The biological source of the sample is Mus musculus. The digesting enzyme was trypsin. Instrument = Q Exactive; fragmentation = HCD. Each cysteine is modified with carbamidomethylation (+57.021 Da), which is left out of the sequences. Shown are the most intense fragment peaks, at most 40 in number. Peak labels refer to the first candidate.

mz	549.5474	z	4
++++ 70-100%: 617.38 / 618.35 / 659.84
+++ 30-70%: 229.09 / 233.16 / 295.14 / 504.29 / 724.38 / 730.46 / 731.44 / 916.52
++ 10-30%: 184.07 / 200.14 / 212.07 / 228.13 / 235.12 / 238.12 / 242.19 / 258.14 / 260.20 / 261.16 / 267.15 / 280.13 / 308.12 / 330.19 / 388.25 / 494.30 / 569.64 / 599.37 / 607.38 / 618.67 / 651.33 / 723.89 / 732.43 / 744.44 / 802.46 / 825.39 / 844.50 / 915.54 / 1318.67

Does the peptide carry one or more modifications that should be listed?
No.

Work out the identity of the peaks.
m/z 260.20: y2
m/z 494.30: y4
m/z 607.38: y5
m/z 744.44: y6
m/z 1318.67: y11
m/z 659.84: y11^2
m/z 723.89: y12^2
m/z 569.64: y14^3
m/z 618.67: y15^3
m/z 229.09: b2
m/z 242.19: y2-18
m/z 651.33: y11-17^2
m/z 212.07: b2-17

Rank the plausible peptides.
NNIFFIKPSDFQHLSFLK [99%]
Looks chimeric with: HPIGVLLNAITELQK, 3+, precursor 549.33. Ions: b2 235.12, y3 388.25, b5 504.29, b6 617.38, y5 618.35, b7 730.46, y7 802.46, b8 844.50, b9 915.54